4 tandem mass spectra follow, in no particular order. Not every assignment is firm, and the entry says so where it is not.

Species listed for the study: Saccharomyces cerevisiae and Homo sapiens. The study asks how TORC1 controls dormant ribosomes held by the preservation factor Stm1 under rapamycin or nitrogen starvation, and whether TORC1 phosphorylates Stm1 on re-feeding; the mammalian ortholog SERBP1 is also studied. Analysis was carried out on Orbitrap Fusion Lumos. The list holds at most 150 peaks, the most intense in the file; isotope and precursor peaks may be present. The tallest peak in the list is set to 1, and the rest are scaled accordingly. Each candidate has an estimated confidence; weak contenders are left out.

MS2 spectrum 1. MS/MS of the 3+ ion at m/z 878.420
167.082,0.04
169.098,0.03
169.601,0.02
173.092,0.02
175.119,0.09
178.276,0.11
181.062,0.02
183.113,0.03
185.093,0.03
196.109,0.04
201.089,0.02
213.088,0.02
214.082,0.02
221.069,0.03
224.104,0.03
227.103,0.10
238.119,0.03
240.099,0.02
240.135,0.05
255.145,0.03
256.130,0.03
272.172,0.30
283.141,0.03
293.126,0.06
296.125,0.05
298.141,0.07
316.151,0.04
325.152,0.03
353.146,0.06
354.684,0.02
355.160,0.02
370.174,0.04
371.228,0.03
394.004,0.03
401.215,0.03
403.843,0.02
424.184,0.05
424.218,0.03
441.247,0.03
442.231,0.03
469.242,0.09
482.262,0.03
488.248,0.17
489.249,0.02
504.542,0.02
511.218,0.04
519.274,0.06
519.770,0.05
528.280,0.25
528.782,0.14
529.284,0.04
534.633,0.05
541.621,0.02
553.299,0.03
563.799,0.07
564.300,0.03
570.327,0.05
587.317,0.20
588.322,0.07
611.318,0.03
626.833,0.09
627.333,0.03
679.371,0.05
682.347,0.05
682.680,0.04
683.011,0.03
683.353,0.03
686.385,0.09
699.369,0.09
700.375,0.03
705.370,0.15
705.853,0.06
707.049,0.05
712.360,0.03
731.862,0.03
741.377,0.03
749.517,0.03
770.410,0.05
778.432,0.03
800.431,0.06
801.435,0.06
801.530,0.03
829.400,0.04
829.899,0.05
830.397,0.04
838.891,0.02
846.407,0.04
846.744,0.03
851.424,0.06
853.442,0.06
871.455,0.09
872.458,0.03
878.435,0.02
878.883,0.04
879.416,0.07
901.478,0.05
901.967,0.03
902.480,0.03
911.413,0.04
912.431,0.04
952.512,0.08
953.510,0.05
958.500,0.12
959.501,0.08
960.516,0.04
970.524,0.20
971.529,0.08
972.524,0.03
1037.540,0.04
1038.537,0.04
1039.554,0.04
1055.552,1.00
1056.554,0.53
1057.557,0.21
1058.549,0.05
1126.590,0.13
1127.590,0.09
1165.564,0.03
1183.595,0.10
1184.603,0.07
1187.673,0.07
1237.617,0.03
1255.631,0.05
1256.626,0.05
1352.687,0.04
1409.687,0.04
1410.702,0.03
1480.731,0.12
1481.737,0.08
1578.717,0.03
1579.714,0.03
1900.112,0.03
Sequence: KELQAEATVSGS(+79.97)PEAPGTNVVSEPR (confidence 85%); or KELQAEATVS(+79.97)GSPEAPGTNVVSEPR (confidence 15%)
These differ only in where the modification sits.
Ions assigned for the leading candidate:
175.119	y1
272.172	y2
401.215	y3
488.248	y4
587.317	y5
686.385	y6
800.431	y7
901.478	y8
958.500	y9
1055.552	y10
528.280	y10 2+
1126.590	y11
563.799	y11 2+
1255.631	y12
1352.687	y13
371.228	b3
570.327	b5
699.369	b6
770.410	b7
871.455	b8
970.524	b9
1578.717	b15
255.145	y2-NH3
1037.540	y10-H2O
519.274	y10-H2O 2+
1237.617	y12-H2O
240.135	b2-H2O
482.262	b4-NH3
553.299	b5-NH3
682.347	b6-NH3
853.442	b8-H2O
952.512	b9-H2O
1039.554	b10-H2O
1183.595	b12-H3PO4
1409.687	b14-H3PO4
1480.731	b15-H3PO4
878.435	prec 3+
169.098	internal AP
173.092	internal AT
201.089	internal AE
227.103	internal PE
238.119	internal PGT-H2O
256.130	internal PGT
298.141	internal PEA
316.151	internal VSE
355.160	internal EAPG
370.174	internal PGTN
442.231	internal ELQA
469.242	internal PGTNV
489.249	y4 iso1
519.770	y10-H2O 2+ iso1
528.782	y10 2+ iso1
529.284	y10 2+ iso2
564.300	y11 2+ iso1
588.322	y5 iso1
683.353	b6-NH3 iso1
700.375	b6 iso1
801.435	y7 iso1
872.458	b8 iso1
902.480	y8 iso1
953.510	b9-H2O iso1
959.501	y9 iso1
960.516	y9 iso2
971.529	b9 iso1
972.524	b9 iso2
1038.537	y10-H2O iso1
1056.554	y10 iso1
1057.557	y10 iso2
1058.549	y10 iso3
1127.590	y11 iso1
1184.603	b12-H3PO4 iso1
1256.626	y12 iso1
1410.702	b14-H3PO4 iso1
1481.737	b15-H3PO4 iso1
1579.714	b15 iso1

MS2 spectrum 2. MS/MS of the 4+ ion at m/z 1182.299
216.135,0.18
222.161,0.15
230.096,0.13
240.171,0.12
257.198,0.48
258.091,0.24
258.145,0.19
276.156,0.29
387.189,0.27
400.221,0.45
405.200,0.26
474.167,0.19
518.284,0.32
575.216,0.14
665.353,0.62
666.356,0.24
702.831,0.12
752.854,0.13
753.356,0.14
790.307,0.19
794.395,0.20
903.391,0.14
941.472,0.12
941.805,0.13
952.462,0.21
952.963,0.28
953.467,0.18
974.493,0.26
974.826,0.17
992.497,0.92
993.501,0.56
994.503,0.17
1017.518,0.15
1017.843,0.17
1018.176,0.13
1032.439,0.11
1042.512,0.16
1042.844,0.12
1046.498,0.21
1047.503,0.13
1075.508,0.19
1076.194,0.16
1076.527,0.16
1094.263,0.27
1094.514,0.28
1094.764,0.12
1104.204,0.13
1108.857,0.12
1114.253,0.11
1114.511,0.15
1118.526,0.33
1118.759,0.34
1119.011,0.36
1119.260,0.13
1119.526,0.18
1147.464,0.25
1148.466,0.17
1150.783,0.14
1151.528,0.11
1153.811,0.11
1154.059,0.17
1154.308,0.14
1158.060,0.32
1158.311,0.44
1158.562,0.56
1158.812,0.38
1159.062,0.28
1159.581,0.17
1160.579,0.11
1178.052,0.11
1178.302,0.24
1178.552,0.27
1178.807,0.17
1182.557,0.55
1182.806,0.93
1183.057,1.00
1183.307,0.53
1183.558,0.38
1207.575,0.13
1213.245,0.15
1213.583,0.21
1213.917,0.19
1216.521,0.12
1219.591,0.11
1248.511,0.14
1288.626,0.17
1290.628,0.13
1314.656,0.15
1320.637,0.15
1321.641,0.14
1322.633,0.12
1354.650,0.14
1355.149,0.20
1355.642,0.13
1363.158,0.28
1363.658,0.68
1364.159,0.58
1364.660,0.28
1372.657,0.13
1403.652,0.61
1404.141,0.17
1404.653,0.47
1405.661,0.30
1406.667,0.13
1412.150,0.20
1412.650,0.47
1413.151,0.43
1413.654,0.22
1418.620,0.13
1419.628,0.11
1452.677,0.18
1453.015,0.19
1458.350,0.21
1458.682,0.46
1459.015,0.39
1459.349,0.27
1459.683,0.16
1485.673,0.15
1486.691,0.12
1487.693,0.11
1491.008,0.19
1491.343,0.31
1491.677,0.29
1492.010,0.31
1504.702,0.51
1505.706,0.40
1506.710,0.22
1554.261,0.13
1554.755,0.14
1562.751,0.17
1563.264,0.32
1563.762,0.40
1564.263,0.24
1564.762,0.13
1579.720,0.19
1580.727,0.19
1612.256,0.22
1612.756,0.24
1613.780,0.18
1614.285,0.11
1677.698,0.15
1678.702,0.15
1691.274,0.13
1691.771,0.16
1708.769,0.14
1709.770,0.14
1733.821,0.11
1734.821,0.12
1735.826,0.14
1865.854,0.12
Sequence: KKPC(+57.02)SETSQIEDTPSSKPTLLANGGHGVEGSDTTGS(+79.97)PTEFLEEK (confidence 98%)
Ions assigned:
276.156	y2
405.200	y3
518.284	y4
665.353	y5
794.395	y6
992.497	y8
1216.521	y10
1418.620	y12
1677.698	y15
1412.150	y27 2+
257.198	b2
1046.498	b9
1159.581	b10
1288.626	b11
1403.652	b12
1504.702	b13
752.854	b13 2+
952.462	b17 2+
258.145	y2-H2O
387.189	y3-H2O
974.493	y8-H2O
1219.591	y11-H3PO4
1320.637	y12-H3PO4
1579.720	y15-H3PO4
1708.769	y16-H3PO4
1207.575	y24-H3PO4 2+
1363.158	y27-H3PO4 2+
1562.751	y31-H3PO4 2+
240.171	b2-NH3
1178.052	prec-NH3 4+
216.135	internal SK
230.096	internal PC(+57.02)-CO
258.091	internal PC(+57.02)
400.221	internal PSSK
474.167	internal PC(+57.02)SE
575.216	internal PC(+57.02)SET
666.356	y5 iso1
753.356	b13 2+ iso1
952.963	b17 2+ iso1
953.467	b17 2+ iso2
993.501	y8 iso1
994.503	y8 iso2
1047.503	b9 iso1
1160.579	b10 iso1
1178.302	prec-NH3 4+ iso1
1178.552	prec-NH3 4+ iso2
1178.807	prec-NH3 4+ iso3
1321.641	y12-H3PO4 iso1
1322.633	y12-H3PO4 iso2
1363.658	y27-H3PO4 2+ iso1
1364.159	y27-H3PO4 2+ iso2
1364.660	y27-H3PO4 2+ iso3
1404.653	b12 iso1
1405.661	b12 iso2
1406.667	b12 iso3
1412.650	y27 2+ iso1
1413.151	y27 2+ iso2
1413.654	y27 2+ iso3
1419.628	y12 iso1
1505.706	b13 iso1
1506.710	b13 iso2
1563.264	y31-H3PO4 2+ iso1
1563.762	y31-H3PO4 2+ iso2
1564.263	y31-H3PO4 2+ iso3
1580.727	y15-H3PO4 iso1
1678.702	y15 iso1
1709.770	y16-H3PO4 iso1

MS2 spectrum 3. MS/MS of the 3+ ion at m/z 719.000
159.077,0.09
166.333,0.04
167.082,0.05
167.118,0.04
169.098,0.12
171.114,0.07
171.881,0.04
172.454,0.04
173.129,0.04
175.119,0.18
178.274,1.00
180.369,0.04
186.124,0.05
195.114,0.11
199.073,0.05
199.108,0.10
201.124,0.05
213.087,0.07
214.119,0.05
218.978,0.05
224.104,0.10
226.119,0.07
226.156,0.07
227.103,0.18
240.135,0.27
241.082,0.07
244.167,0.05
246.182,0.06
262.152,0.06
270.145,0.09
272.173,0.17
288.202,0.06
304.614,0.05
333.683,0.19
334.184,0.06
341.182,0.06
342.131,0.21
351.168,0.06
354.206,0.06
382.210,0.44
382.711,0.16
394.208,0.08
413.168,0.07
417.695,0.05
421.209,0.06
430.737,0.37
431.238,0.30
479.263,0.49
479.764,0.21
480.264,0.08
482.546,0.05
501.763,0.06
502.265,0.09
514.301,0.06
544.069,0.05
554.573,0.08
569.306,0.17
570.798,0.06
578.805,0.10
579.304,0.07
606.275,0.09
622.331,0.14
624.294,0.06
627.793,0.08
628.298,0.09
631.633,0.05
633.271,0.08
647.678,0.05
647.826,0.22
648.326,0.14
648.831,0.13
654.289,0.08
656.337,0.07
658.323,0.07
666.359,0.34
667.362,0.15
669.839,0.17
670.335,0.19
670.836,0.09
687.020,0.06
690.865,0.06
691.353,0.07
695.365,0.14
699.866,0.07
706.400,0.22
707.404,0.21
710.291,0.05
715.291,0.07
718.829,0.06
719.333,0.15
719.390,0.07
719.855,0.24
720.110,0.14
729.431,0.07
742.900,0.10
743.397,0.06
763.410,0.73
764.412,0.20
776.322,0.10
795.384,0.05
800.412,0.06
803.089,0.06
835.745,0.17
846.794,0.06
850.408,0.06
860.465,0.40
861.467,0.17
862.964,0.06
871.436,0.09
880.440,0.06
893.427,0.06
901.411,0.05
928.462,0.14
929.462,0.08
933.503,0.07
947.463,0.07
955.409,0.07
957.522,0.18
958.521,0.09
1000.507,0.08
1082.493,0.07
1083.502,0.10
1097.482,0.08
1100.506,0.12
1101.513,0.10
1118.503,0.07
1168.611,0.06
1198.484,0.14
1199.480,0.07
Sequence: no reliable match

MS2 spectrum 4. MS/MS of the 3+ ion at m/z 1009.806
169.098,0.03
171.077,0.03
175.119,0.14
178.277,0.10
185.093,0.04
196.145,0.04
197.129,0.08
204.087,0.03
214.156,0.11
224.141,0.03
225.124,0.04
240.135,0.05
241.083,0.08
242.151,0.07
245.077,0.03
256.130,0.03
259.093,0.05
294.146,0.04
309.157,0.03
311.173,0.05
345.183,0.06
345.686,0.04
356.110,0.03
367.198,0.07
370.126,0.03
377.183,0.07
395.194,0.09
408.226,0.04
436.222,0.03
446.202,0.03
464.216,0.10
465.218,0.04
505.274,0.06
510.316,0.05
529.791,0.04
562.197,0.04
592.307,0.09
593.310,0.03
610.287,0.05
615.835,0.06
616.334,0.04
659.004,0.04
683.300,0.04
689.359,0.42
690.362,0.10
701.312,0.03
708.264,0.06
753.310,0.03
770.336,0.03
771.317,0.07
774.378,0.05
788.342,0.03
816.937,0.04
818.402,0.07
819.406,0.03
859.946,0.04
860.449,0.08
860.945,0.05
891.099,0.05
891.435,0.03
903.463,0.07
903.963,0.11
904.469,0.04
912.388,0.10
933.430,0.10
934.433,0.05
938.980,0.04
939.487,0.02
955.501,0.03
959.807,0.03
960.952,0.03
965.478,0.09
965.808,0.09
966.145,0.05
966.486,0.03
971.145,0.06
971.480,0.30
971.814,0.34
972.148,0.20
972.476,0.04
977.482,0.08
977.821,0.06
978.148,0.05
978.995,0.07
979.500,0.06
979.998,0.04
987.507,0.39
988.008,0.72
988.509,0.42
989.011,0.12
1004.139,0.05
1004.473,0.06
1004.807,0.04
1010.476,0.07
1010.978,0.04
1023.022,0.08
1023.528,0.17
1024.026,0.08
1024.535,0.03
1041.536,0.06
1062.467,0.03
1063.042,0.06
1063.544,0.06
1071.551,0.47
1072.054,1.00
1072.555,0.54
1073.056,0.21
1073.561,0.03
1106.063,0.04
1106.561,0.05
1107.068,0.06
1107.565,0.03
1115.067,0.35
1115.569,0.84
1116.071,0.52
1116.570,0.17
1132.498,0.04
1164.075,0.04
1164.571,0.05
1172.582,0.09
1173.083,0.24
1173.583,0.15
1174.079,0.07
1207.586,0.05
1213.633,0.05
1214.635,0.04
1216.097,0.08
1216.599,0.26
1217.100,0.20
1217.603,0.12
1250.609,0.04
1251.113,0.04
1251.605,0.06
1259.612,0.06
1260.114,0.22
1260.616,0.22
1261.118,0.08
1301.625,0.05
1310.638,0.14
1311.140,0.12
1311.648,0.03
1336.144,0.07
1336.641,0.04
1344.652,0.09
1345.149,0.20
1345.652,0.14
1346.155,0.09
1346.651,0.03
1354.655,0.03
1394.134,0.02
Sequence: QLS(+79.97)TSSDSPAPASSSSQVTASTSQQPVRR (confidence 65%); or QLSTS(+79.97)SDSPAPASSSSQVTASTSQQPVRR (confidence 20%); or QLST(+79.97)SSDSPAPASSSSQVTASTSQQPVRR (confidence 15%)
These differ only in where the modification sits.
Ions assigned for the leading candidate:
175.119	y1
529.791	y9 2+
615.835	y11 2+
859.946	y16 2+
903.463	y17 2+
938.980	y18 2+
987.507	y19 2+
1023.022	y20 2+
1071.551	y21 2+
1115.067	y22 2+
1172.582	y23 2+
1216.097	y24 2+
1259.612	y25 2+
242.151	b2
510.316	y4-NH3
1213.633	y11-NH3
978.995	y19-NH3 2+
1063.042	y21-NH3 2+
1106.063	y22-H2O 2+
1164.075	y23-NH3 2+
1207.586	y24-NH3 2+
1250.609	y25-H2O 2+
1301.625	y26-NH3 2+
1344.652	y27-H3PO4 2+
224.141	b2-H2O
225.124	b2-NH3
311.173	b3-H3PO4
701.312	b7-H3PO4
788.342	b8-H3PO4
214.156	a2
1004.139	prec-NH3 3+
240.135	internal APA
256.130	internal SPA
616.334	y11 2+ iso1
903.963	y17 2+ iso1
904.469	y17 2+ iso2
939.487	y18 2+ iso1
979.500	y19-NH3 2+ iso1
979.998	y19-NH3 2+ iso2
988.008	y19 2+ iso1
988.509	y19 2+ iso2
989.011	y19 2+ iso3
1004.473	prec-NH3 3+ iso1
1004.807	prec-NH3 3+ iso2
1023.528	y20 2+ iso1
1024.026	y20 2+ iso2
1024.535	y20 2+ iso3
1063.544	y21-NH3 2+ iso1
1072.054	y21 2+ iso1
1072.555	y21 2+ iso2
1073.056	y21 2+ iso3
1106.561	y22-H2O 2+ iso1
1107.068	y22-H2O 2+ iso2
1107.565	y22-H2O 2+ iso3
1115.569	y22 2+ iso1
1116.071	y22 2+ iso2
1116.570	y22 2+ iso3
1164.571	y23-NH3 2+ iso1
1214.635	y11-NH3 iso1
1251.113	y25-H2O 2+ iso1
1251.605	y25-H2O 2+ iso2
1345.149	y27-H3PO4 2+ iso1
1345.652	y27-H3PO4 2+ iso2
1346.155	y27-H3PO4 2+ iso3